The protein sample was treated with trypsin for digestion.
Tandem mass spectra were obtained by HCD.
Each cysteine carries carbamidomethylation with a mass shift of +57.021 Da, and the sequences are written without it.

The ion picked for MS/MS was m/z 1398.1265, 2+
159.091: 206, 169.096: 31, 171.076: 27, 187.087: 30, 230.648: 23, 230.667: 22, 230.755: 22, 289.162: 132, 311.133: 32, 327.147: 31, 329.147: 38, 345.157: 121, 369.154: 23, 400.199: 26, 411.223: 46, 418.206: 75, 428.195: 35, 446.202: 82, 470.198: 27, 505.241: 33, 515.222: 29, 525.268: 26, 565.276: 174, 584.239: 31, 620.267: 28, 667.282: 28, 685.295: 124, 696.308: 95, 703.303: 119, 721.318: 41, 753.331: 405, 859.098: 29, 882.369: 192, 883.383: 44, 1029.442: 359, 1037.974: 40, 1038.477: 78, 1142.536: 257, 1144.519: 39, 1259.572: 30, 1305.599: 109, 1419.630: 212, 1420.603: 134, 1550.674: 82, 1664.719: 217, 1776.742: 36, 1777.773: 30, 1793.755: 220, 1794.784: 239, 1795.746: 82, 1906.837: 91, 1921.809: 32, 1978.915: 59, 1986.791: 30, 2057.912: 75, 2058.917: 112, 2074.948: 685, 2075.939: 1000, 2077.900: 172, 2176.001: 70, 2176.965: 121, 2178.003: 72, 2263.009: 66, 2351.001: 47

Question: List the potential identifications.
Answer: TGWTSSTPALENMNYLFEGMFENR - 0.99

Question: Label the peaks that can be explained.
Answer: [(159.091, "W immonium"), (169.096, "int(PA)"), (289.162, "y2"), (327.147, "b3-H2O"), (345.157, "b3"), (400.199, "y3-H2O"), (411.223, "int(PALE)"), (418.206, "y3"), (428.195, "b4-H2O"), (446.202, "b4"), (515.222, "b5-H2O"), (525.268, "int(PALEN)"), (565.276, "y4"), (620.267, "b6"), (696.308, "y5"), (703.303, "b7-H2O"), (721.318, "b7"), (753.331, "y6"), (882.369, "y7"), (1029.442, "y8"), (1037.974, "y17++"), (1038.477, "y17++ iso1"), (1142.536, "y9"), (1305.599, "y10"), (1419.630, "y11"), (1550.674, "y12"), (1664.719, "y13"), (1776.742, "y14-NH3"), (1793.755, "y14"), (1906.837, "y15"), (2057.912, "y17-NH3"), (2058.917, "y17-NH3 iso1"), (2074.948, "y17"), (2075.939, "y17 iso1"), (2176.001, "y18"), (2263.009, "y19")]

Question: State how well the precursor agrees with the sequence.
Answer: Error +0.6 ppm vs. calculated m/z 1398.1256.